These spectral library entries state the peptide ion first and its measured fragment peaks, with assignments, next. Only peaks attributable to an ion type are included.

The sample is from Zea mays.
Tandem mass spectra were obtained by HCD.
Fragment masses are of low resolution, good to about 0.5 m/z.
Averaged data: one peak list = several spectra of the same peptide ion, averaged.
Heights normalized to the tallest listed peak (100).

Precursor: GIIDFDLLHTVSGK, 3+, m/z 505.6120
143.09 100 a2
186.09 4 y2-H2O
485.41 9 y9++
491.32 39 y5
492.32 7 y5 isotope
607.53 6 y11-H2O++
610.43 11 y6-H2O
628.43 42 y6
741.52 33 y7
742.49 9 y7 isotope
854.58 16 y8
951.60 3 y9-H2O
969.62 19 y9
970.63 7 y9 isotope
1116.66 8 y10
1231.67 7 y11
Assignment confidence: 99%